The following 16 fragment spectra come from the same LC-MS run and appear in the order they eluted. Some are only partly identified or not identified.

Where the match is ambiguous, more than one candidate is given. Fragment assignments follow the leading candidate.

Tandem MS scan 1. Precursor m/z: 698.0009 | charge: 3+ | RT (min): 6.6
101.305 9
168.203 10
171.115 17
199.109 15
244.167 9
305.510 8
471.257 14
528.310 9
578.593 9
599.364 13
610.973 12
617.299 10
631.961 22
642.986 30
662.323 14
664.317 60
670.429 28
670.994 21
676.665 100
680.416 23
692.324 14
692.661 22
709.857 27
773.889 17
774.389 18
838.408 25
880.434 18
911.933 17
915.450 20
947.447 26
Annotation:
* 171.115 = a2
* 199.109 = b2
* 617.299 = y11^2
* 664.317 = y18^3
* 676.665 = prec-64^3
* 692.324 = prec-17^3
* 692.661 = prec-17^3+i
* 709.857 = y13^2
* 773.889 = y14^2
* 774.389 = y14^2+i
* 838.408 = y15^2
* 911.933 = y16^2
* 915.450 = y17-64^2
* 947.447 = y17^2
Interpretation: TPAM[Oxidation]EQGKTAEQTGEDARR (prob. 90%)
Mods: oxidation on M4; Molecular formula: C82H138N28O34S; Precursor mass error: +7.5 ppm; Matched intensity: 61%; Order not fixed by the main ion series: G7-K8, T9-R19

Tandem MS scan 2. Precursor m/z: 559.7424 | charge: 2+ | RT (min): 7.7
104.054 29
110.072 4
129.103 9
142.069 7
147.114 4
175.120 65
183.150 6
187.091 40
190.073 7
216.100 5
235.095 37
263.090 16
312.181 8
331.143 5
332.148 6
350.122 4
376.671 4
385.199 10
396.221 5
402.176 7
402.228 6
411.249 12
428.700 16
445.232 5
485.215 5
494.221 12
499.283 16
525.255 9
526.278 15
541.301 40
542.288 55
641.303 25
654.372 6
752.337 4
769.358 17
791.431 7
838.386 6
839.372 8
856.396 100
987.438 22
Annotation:
* 104.054 = Imm-M
* 110.072 = Imm-H
* 175.120 = y1
* 216.100 = int. SQ
* 235.095 = a2
* 263.090 = b2
* 312.181 = y2
* 350.122 = b3
* 376.671 = y6-17^2
* 411.249 = y3
* 428.700 = y7^2
* 485.215 = y8-18^2
* 494.221 = y8^2
* 526.278 = y4
* 641.303 = y5
* 752.337 = y6-17
* 769.358 = y6
* 838.386 = y7-18
* 839.372 = y7-17
* 856.396 = y7
* 987.438 = y8
Interpretation: MMSQDDVHR (prob. 99%)
Mods: none; Molecular formula: C43H71N15O16S2; Precursor mass error: +5.2 ppm; Matched intensity: 63%; Order not fixed by the main ion series: none

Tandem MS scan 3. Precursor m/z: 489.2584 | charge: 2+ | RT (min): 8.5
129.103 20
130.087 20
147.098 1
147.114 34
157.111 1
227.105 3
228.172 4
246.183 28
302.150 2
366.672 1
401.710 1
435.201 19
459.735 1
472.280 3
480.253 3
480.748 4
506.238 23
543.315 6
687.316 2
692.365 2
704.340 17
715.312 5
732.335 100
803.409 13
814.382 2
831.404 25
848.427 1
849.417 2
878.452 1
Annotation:
* 129.103 = y1-18
* 130.087 = y1-17
* 147.114 = y1
* 227.105 = int. PE
* 228.172 = y2-18
* 246.183 = y2
* 302.150 = b5^2
* 366.672 = b6^2
* 435.201 = b3
* 472.280 = y4
* 480.253 = prec-18^2
* 480.748 = prec-17^2
* 506.238 = b4
* 543.315 = y5
* 704.340 = a6
* 715.312 = b6-17
* 732.335 = b6
* 803.409 = a7
* 814.382 = b7-17
* 831.404 = b7
Interpretation: RYDAPEVK (prob. 99%)
Mods: none; Molecular formula: C43H68N12O14; Precursor mass error: +4.5 ppm; Matched intensity: 96%; Order not fixed by the main ion series: R1-D3

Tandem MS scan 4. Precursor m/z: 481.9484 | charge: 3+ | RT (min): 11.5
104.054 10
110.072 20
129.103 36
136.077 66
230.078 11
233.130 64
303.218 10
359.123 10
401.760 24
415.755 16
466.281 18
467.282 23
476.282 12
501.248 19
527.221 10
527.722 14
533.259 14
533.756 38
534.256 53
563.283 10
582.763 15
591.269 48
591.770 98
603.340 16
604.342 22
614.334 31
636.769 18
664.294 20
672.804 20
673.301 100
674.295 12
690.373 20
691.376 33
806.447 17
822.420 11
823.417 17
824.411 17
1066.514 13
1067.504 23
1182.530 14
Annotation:
* 110.072 = Imm-H
* 136.077 = Imm-Y
* 415.755 = b7^2
* 501.248 = y3
* 614.334 = y4
Interpretation: KRPLTPHLYYR (prob. 60%); else something unlisted (prob. 40%)

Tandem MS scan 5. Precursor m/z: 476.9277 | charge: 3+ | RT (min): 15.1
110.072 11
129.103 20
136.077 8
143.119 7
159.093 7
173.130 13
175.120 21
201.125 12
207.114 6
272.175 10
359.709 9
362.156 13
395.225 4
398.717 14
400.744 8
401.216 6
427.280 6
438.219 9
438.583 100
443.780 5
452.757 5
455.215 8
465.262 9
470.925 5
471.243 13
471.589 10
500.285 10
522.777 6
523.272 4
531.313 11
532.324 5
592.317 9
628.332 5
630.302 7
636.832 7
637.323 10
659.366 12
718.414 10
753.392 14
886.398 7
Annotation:
* 175.120 = y1
* 201.125 = a2
* 400.744 = y6^2
* 427.280 = y3-17
* 438.583 = y10^3
* 465.262 = y7^2
* 470.925 = prec-18^3
* 471.243 = prec-17^3
* 522.777 = y8^2
* 592.317 = y9-17^2
* 886.398 = b7
Interpretation: DLRDEQEVLRR (prob. 99%)
Mods: none; Molecular formula: C58H101N21O21; Precursor mass error: +9.2 ppm; Matched intensity: 43%; Order not fixed by the main ion series: L2-R3, Q6-E7, V8-R10

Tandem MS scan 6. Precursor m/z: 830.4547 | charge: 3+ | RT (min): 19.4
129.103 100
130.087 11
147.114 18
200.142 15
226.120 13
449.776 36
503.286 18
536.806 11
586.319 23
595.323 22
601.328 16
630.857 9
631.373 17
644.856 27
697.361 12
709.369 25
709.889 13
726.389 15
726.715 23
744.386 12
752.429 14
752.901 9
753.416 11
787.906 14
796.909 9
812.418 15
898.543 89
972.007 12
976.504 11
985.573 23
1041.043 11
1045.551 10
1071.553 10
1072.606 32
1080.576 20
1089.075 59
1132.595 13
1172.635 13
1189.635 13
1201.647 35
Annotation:
* 129.103 = y1-18
* 130.087 = y1-17
* 147.114 = y1
* 200.142 = int. AK
* 449.776 = y8^2
* 503.286 = y4
* 536.806 = y10^2
* 586.319 = b12-18^2
* 595.323 = b12^2
* 601.328 = y11^2
* 631.373 = y5
* 644.856 = b13^2
* 709.369 = b14^2
* 744.386 = b15-17^2
* 752.901 = b15^2
* 787.906 = b16-17^2
* 898.543 = y8
* 972.007 = y19^2
* 985.573 = y9
* 1072.606 = y10
* 1089.075 = y21^2
* 1189.635 = b12
* 1201.647 = y11
Interpretation: IAKPHGVDLNSGVESSPGLKDLQK (prob. 90%)
Mods: none; Molecular formula: C108H181N31O36; Precursor mass error: +5.5 ppm; Matched intensity: 74%; Order not fixed by the main ion series: I1-K3, P4-H5, G6-G12, P17-L19, D21-Q23

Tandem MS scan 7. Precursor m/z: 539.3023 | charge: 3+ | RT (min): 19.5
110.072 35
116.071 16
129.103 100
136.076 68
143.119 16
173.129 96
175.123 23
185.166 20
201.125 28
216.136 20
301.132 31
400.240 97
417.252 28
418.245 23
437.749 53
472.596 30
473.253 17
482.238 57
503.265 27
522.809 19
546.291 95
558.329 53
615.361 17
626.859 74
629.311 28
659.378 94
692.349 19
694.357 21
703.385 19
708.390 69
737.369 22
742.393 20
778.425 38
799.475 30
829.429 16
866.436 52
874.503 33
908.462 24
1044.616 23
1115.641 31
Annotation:
* 110.072 = Imm-H
* 136.076 = Imm-Y
* 173.129 = a2
* 175.123 = y1
* 201.125 = b2
* 216.136 = int. SK
* 301.132 = int. YH
* 417.252 = y3
* 418.245 = y11^3
* 472.596 = y12^3
* 522.809 = y9^2
* 546.291 = y4
* 558.329 = y10^2
* 626.859 = y11^2
* 629.311 = b6
* 659.378 = y5
* 708.390 = y12^2
* 742.393 = b7
* 829.429 = b8
* 874.503 = y7
* 1044.616 = y9
* 1115.641 = y10
Interpretation: SLYHAGISKIEIER (prob. 99%)
Mods: none; Molecular formula: C72H118N20O22; Precursor mass error: +7.5 ppm; Matched intensity: 59%; Order not fixed by the main ion series: S1-L2, I12-E13

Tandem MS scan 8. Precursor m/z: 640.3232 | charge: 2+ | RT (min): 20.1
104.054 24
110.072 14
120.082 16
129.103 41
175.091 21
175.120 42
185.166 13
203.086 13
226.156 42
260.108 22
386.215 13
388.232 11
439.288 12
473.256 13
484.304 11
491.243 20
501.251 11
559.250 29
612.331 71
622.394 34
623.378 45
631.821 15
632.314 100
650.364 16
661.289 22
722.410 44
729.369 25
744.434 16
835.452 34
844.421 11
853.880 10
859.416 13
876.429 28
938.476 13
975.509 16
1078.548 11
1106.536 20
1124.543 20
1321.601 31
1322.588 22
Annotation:
* 175.120 = y1
* 388.232 = y3
* 650.364 = y5
* 835.452 = y7
Interpretation: ESDINAYVVNR (prob. 90%)
Mods: none; Molecular formula: C54H86N16O20; Precursor mass error: +8.9 ppm; Matched intensity: 10%; Order not fixed by the main ion series: E1-I4, N5-A6, Y7-V8, V9-N10

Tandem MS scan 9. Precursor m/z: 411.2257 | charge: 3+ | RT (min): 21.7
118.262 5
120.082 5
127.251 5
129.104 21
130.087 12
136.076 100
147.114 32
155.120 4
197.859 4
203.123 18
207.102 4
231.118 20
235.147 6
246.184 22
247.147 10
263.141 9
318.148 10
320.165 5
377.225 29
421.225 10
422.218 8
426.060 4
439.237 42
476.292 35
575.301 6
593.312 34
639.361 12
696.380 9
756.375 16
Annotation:
* 120.082 = Imm-F
* 129.104 = y1-18
* 130.087 = y1-17
* 136.076 = Imm-Y
* 147.114 = y1
* 203.123 = int. VM-28
* 231.118 = int. VM
* 235.147 = int. YV-28
* 246.184 = y2
* 263.141 = int. YV
* 318.148 = int. YPG
* 320.165 = int. GYV
* 377.225 = y3
* 421.225 = b3-18
* 439.237 = b3
* 476.292 = y4
* 575.301 = b5-18
* 593.312 = b5
* 639.361 = y5
* 696.380 = y6
* 756.375 = b6
Interpretation: KFYPGYVMVK (prob. 99%)
Mods: none; Molecular formula: C61H90N12O13S; Precursor mass error: +6.6 ppm; Matched intensity: 91%; Order not fixed by the main ion series: K1-Y3

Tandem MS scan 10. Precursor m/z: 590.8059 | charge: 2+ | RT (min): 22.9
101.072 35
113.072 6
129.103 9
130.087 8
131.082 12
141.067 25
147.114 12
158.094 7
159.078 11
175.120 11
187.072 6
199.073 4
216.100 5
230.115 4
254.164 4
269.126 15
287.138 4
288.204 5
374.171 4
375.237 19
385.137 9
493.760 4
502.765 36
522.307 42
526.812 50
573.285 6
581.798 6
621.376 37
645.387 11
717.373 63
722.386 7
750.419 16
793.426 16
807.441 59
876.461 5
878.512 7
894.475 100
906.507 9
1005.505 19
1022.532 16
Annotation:
* 101.072 = Imm-Q
* 131.082 = a2
* 141.067 = b2-18
* 158.094 = y1-17
* 159.078 = b2
* 175.120 = y1
* 187.072 = int. GE
* 216.100 = int. QS
* 230.115 = int. TQ
* 269.126 = b3-18
* 287.138 = b3
* 288.204 = y2
* 374.171 = b4
* 375.237 = y3
* 502.765 = y9-18^2
* 522.307 = y4
* 581.798 = prec-18^2
* 621.376 = y5
* 750.419 = y6
* 807.441 = y7
* 876.461 = y8-18
* 894.475 = y8
* 1005.505 = y9-17
* 1022.532 = y9
Interpretation: GTQSGEVFSLR (prob. 99%)
Mods: none; Molecular formula: C50H81N15O18; Precursor mass error: +7.5 ppm; Matched intensity: 69%; Order not fixed by the main ion series: G1-T2

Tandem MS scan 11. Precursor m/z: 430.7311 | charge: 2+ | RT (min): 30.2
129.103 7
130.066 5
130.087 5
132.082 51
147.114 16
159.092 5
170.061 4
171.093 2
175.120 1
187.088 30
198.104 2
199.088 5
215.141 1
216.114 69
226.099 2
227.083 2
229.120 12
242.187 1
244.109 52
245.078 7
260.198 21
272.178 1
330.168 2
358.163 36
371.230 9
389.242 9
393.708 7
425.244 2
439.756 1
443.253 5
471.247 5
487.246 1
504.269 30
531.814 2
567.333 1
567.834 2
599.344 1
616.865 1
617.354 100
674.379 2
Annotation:
* 129.103 = y1-18
* 130.087 = y1-17
* 147.114 = y1
* 159.092 = Imm-W
* 216.114 = a2
* 226.099 = b2-18
* 229.120 = int. LD
* 242.187 = y2-18
* 244.109 = b2
* 245.078 = int. DE
* 260.198 = y2
* 358.163 = int. LDE
* 371.230 = y3-18
* 389.242 = y3
* 393.708 = y6-17^2
* 471.247 = int. LDEI
* 487.246 = y4-17
* 504.269 = y4
* 599.344 = y5-18
* 617.354 = y5
Interpretation: GWLDEIK (prob. 99%)
Mods: none; Molecular formula: C40H61N9O12; Precursor mass error: +4.3 ppm; Matched intensity: 76%; Order not fixed by the main ion series: G1-W2

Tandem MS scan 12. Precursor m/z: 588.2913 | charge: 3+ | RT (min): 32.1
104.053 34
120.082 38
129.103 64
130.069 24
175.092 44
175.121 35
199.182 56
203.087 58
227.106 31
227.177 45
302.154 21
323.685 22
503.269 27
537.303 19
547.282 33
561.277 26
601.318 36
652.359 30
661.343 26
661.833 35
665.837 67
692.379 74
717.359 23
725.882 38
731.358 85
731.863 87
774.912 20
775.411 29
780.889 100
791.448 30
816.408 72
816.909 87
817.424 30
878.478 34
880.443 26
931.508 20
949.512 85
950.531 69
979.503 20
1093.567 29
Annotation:
* 104.053 = Imm-M
* 175.092 = a2
* 175.121 = y1
* 203.087 = b2
* 302.154 = b3
* 601.318 = y10^2
* 665.837 = y11^2
* 731.358 = y12^2
* 731.863 = y12^2+i
* 780.889 = y13^2
* 816.408 = y14^2
* 816.909 = y14^2+i
Interpretation: MAVMEEEIADLEARR (prob. 90%)
Mods: none; Molecular formula: C72H123N21O26S2; Precursor mass error: +7.4 ppm; Matched intensity: 42%; Order not fixed by the main ion series: E6-R14

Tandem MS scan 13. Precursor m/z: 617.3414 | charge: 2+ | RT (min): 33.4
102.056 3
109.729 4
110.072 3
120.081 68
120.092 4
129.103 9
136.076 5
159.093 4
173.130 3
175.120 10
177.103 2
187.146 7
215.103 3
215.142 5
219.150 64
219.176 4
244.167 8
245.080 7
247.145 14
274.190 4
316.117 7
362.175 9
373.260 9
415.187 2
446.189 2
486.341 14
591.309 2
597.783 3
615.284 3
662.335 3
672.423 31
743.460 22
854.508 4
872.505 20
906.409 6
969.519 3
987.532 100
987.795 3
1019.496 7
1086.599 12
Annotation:
* 102.056 = Imm-E
* 120.081 = Imm-F
* 159.093 = Imm-W
* 175.120 = y1
* 215.103 = int. VD
* 219.150 = a2
* 245.080 = int. DE
* 247.145 = b2
* 274.190 = y2
* 316.117 = int. DEA
* 362.175 = b3
* 373.260 = y3
* 415.187 = int. VDEA
* 486.341 = y4
* 672.423 = y5
* 743.460 = y6
* 872.505 = y7
* 969.519 = y8-18
* 987.532 = y8
* 1086.599 = y9
Interpretation: FVDEAWIVVR (prob. 99%)
Mods: none; Molecular formula: C59H88N14O15; Precursor mass error: +10.4 ppm; Matched intensity: 82%; Order not fixed by the main ion series: none

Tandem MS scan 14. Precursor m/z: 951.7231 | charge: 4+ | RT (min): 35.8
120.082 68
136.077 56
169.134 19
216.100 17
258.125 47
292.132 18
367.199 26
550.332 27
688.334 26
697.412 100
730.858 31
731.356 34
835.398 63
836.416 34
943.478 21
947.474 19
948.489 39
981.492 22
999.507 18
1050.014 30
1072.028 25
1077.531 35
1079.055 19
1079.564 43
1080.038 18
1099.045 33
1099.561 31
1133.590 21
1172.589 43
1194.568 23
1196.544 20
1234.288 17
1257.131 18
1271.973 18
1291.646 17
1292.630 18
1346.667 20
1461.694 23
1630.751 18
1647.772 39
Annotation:
* 120.082 = Imm-F
* 136.077 = Imm-Y
* 216.100 = int. SQ
* 292.132 = b2
* 367.199 = y3
* 688.334 = y6
* 730.858 = y13^2
* 731.356 = b6
* 835.398 = y7
* 947.474 = prec-17^4
* 948.489 = y8
* 981.492 = b9-17
* 1077.531 = y9
* 1079.055 = y20^2
* 1079.564 = y20^2+i
* 1099.045 = b22^2
* 1172.589 = b23^2
* 1291.646 = b26-17^2
* 1292.630 = y11
* 1630.751 = b16-17
* 1647.772 = b16
Interpretation: QYDPARAPVFGSDATAPPKGAVFPASQELFSYAYGK (prob. 90%)
Mods: none; Molecular formula: C176H255N43O52; Precursor mass error: +0.0 ppm; Matched intensity: 56%; Order not fixed by the main ion series: Q1-Y2, D3-R6, A7-A16, P17-V22, P24-A25, S26-Q27, S31-A33, Y34-K36

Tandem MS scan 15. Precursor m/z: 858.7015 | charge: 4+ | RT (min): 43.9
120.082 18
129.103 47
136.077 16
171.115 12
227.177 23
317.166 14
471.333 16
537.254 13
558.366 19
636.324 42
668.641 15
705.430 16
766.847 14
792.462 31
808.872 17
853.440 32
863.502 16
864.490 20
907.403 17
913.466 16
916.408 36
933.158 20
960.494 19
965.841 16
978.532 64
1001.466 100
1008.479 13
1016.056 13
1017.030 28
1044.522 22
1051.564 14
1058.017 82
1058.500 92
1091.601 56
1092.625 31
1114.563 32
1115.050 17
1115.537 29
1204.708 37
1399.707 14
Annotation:
* 120.082 = Imm-F
* 129.103 = y1-18
* 136.077 = Imm-Y
* 171.115 = int. GL
* 227.177 = int. LI
* 317.166 = b3
* 471.333 = y4
* 537.254 = b5
* 558.366 = y5
* 636.324 = b6
* 705.430 = y6
* 792.462 = y7
* 863.502 = y8
* 907.403 = b17-18^2
* 916.408 = b17^2
* 965.841 = y27^3
* 978.532 = y9
* 1001.466 = b19^2
* 1058.017 = b20^2
* 1091.601 = y10
* 1114.563 = b21^2
* 1204.708 = y11
Interpretation: MGKGYVPADMHEGLESEIGLILLDASFSPVKK (prob. 90%)
Mods: none; Molecular formula: C154H247N37O47S2; Precursor mass error: +7.3 ppm; Matched intensity: 63%; Order not fixed by the main ion series: M1-K3, G4-Y5, P7-E17, I18-G19, P29-K32

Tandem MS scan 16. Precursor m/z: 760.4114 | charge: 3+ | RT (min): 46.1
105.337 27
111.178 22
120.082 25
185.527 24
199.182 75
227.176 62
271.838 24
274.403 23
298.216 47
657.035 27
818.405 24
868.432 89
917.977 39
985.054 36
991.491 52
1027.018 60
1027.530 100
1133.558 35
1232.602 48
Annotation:
* 120.082 = Imm-F
* 199.182 = a2
* 227.176 = b2
* 298.216 = b3
* 868.432 = y16^2
* 917.977 = y17^2
* 991.491 = y18^2
* 1027.018 = y19^2
* 1133.558 = y10
* 1232.602 = y11
Interpretation: LLAFVTMASIVEKETGVDAER (prob. 90%)
Mods: none; Molecular formula: C100H167N25O33S; Precursor mass error: +10.7 ppm; Matched intensity: 64%; Order not fixed by the main ion series: T6-I10, E12-R21

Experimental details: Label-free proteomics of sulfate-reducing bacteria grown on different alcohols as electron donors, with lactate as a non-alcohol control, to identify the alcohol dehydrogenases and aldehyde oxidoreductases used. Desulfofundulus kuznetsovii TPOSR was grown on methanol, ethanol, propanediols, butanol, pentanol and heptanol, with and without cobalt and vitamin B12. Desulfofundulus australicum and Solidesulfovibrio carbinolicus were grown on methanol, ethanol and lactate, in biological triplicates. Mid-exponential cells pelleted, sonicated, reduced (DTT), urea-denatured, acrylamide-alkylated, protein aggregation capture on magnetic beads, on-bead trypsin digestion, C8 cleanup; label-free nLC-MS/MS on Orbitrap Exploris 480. Sample details: material: cells; genotype: wild type; treatment: electron donor: ethanol; dose: 20 mM; medium: sulfate basal medium with cobalt and vitamin B12; time: mid-exponential phase. The digestion used trypsin. Peptides were fragmented with HCD and the spectra were recorded on Orbitrap Exploris 480.